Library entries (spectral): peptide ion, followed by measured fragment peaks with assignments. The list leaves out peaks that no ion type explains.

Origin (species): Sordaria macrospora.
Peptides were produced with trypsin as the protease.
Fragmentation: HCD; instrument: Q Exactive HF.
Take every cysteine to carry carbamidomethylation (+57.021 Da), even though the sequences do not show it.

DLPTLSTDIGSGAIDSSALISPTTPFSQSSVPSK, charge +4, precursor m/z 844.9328
<peaks>
234.145  22 y2+
245.129  6 internal PF
300.157  7 internal AID
313.189  5 y3-H2O+
314.209  4 internal LIS
331.198  100 y3+
387.187  7 internal TDIG
409.204  8 b4-H2O+
427.218  9 b4+
430.275  5 y4+
522.289  21 b5-H2O+
540.303  5 b5+
547.250  5 internal PFSQS
604.332  11 y6+
615.298  11 internal PTLSTD
715.348  18 y7-NH3+
728.375  18 b7+
732.386  5 y7+
819.418  19 y8+
956.487  8 b9+
966.474  9 y9+
1063.545  76 y10+
1164.573  6 y11+
1228.601  8 b13+
1265.619  6 y12+
1362.689  38 y13+
1449.717  22 y14+
1450.708  25 y14+ M+1
</peaks>
Estimated confidence: very strong, 99%